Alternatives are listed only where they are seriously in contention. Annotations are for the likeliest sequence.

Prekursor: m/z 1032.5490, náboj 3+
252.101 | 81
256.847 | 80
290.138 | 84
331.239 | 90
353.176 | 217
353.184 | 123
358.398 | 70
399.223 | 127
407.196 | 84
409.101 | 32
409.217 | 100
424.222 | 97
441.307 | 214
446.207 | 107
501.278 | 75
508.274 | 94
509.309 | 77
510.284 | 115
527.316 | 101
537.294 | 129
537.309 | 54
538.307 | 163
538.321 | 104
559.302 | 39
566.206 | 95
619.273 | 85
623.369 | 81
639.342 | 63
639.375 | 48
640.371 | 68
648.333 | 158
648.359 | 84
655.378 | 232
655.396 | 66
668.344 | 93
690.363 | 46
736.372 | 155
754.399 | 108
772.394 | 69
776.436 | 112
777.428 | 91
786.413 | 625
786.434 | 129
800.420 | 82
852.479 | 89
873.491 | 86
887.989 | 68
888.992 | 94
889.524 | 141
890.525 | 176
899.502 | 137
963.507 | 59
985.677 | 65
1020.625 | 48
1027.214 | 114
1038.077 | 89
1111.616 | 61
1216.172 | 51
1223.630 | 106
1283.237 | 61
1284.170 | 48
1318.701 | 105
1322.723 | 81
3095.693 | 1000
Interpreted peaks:
- 331.239: y(3)
- 648.333: y(6)
- 776.436: y(7)
- 889.524: y(8)
- 353.184: b(3)
- 424.222: b(4)
- 537.309: b(5)
- 668.344: b(6)
- 1223.630: b(11)
- 1322.723: b(12)
- 559.302: y(10)-H2O²⁺
- 407.196: b(4)-NH3
- 963.507: b(9)-H2O
- 1216.172: b(22)-NH3²⁺
- 509.309: a(5)
- 3095.693: p
Proposed sequence: (-17.03)-QLQAIMQKGELVPLDTVLDMIKDAMIAK, 90%
Elemental formula: C137H235N33O41S3 | Theoretical neutral mass: 3094.6480 Da | Intensity explained: 31% | Cleavages seen: 10 of 27 | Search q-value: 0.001 | Precursor neutral mass: 3094.625 Da | Order taken from the database: Q1-Q3, Q7-L11, P13-M20, D23-M25, I26-K28

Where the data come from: Experimental condition: extract: PBS wash with protease inhibitors. The proteins underwent trypsin digestion. Spectrometer: timsTOF Pro.